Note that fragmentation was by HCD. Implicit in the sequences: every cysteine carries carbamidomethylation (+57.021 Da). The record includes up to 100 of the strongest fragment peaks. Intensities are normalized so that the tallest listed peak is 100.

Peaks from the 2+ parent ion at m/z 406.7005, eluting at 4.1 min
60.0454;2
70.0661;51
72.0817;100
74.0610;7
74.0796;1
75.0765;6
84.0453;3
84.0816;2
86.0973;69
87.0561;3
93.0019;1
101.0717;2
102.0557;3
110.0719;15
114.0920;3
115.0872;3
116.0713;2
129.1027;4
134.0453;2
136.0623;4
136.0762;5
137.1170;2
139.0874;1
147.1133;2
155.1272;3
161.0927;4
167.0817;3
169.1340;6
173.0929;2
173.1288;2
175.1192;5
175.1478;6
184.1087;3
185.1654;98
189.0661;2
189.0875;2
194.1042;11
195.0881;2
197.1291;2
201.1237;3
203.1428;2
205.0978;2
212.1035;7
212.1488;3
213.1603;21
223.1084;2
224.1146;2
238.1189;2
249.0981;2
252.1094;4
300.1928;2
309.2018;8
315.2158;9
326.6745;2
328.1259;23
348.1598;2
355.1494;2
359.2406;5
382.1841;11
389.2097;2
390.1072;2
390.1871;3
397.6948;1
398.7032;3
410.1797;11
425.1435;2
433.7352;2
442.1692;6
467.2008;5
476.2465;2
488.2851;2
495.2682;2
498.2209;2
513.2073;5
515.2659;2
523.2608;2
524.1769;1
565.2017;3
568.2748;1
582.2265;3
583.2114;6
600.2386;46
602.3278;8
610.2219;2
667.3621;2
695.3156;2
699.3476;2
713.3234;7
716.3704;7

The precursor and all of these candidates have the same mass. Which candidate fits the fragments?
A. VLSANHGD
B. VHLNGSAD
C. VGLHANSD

VLSANHGD, listed as A. Number of matched b and y ions: 8 for A, 2 for B and 2 for C.

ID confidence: 0.99
Peaks accounted for: 72.0817 V immonium; 185.1654 a2+; 86.0973 L/I immonium; 600.2386 y6+; 328.1259 y3+; 213.1603 b2+; 110.0719 H immonium; 410.1797 internal SANH; 713.3234 y7+; 583.2114 y6-NH3+; 442.1692 y4+; 513.2073 y5+; 252.1094 internal NH; 201.1237 internal LS; 582.2265 y6-H2O+; 87.0561 N immonium; 173.1288 internal LS-CO; 695.3156 y7-H2O+; 195.0881 internal HG; 348.1598 y7-H2O++; 224.1146 internal NH-CO; 134.0453 y1+; 60.0454 S immonium; 425.1435 y4-NH3+; 300.1928 b3+; 397.6948 precursor-H2O++